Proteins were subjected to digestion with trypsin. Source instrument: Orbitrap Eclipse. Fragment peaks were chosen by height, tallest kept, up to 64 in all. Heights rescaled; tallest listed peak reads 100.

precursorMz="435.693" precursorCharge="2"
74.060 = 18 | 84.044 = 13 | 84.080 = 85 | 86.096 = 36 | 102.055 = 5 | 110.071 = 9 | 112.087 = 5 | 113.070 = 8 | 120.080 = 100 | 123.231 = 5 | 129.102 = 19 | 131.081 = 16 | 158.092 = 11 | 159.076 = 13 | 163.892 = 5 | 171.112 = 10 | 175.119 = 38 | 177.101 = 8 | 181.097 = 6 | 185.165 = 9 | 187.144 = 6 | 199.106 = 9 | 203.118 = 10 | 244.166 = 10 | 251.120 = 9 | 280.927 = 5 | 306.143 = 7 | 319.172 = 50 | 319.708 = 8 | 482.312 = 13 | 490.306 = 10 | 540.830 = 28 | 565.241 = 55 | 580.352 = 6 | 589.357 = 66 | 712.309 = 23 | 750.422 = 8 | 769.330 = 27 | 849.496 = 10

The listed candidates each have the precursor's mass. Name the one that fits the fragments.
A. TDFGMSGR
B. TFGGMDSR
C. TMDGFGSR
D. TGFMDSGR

It's D: TGFMDSGR.

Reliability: 98%
What each peak is: a1 = 74.060, imm. R-NH3 = 112.087, imm. F = 120.080, a2 = 131.081, y1-NH3 = 158.092, b2 = 159.076, y1 = 175.119, b3 = 306.143, y3 = 319.172, y5 = 565.241, y6 = 712.309, y7 = 769.330